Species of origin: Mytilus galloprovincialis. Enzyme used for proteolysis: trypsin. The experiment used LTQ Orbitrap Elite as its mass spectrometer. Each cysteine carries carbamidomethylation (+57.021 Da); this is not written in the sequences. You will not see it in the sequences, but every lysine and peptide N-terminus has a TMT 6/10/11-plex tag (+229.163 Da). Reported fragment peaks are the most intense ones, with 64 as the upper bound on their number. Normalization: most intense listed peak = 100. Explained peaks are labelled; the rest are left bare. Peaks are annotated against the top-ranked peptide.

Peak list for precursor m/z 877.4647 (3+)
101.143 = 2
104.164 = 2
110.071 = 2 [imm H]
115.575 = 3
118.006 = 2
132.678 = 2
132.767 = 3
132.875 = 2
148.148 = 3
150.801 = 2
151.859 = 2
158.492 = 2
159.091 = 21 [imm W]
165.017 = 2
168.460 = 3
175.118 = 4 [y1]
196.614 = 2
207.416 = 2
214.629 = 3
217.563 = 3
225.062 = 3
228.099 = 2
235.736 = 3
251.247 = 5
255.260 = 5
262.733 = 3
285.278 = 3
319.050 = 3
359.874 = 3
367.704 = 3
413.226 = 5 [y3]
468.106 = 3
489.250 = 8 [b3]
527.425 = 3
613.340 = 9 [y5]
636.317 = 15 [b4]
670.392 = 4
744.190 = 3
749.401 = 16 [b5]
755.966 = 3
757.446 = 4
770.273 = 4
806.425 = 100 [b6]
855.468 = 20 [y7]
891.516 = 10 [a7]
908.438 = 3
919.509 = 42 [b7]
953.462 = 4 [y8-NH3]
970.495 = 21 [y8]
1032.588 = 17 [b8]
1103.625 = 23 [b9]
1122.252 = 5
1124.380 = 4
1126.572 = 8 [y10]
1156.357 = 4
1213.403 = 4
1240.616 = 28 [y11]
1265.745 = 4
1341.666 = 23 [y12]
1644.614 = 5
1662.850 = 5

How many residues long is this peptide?
Length: 22 residues.

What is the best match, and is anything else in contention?
GSDFLGILAWTNGVDLETVHTR
Match confidence: very strong

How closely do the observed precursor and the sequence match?
theoretical_mz=877.4640; error=+0.7 ppm.

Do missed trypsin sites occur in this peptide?
Missed sites: 0.